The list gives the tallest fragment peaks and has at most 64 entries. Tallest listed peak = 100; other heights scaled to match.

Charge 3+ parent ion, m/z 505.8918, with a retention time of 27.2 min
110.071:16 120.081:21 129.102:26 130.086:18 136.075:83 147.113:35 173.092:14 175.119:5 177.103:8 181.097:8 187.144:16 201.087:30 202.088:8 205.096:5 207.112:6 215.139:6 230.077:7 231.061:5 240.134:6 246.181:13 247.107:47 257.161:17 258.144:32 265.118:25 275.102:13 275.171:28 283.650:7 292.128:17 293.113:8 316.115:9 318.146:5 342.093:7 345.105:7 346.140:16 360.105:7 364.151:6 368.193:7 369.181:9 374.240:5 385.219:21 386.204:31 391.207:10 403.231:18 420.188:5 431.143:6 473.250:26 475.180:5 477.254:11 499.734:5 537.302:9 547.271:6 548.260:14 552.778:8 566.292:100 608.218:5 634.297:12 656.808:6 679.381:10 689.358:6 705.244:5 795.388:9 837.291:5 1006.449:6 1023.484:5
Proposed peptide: EYAEDDNIYQQK [0.99]
Molecular formula: C65H94N16O26
Calculated mass: 1514.6525 Da
Annotation:
ion	m/z
y1-H2O	129.10
y1-NH3	130.09
immonium Y	136.08
y1	147.11
int. AE-CO	173.09
int. AE	201.09
int. AE isotope	202.09
int. DN	230.08
int. DD	231.06
y2-H2O	257.16
y2-NH3	258.14
a2	265.12
b2-H2O	275.10
y2	275.17
y4++	283.65
int. YQ	292.13
b2	293.11
int. AED	316.12
int. EDD-H2O	342.09
int. DDN	345.11
b3-H2O	346.14
int. EDD	360.11
b3	364.15
y3-H2O	385.22
y3-NH3	386.20
y3	403.23
int. YQQ	420.19
int. AEDD	431.14
b4-H2O	475.18
y4	566.29
b5	608.22
y5	679.38
b6-H2O	705.24
b7	837.29
y8-NH3	1006.45
y8	1023.48

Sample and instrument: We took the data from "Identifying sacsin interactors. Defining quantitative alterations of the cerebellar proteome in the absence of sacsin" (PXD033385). Species listed for the study: Homo sapiens and Mus musculus. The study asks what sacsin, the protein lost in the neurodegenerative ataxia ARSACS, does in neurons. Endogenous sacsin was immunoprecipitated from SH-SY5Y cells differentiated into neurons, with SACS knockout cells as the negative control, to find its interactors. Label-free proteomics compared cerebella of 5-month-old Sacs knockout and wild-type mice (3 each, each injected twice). Conditions of this sample: strain: C57BL/6; material: cerebellum; genotype: wild type; extract: whole tissue lysate (8 M urea); method: Orbitrap Exploris 480. Enzyme: trypsin. The experiment used HCD for fragmentation.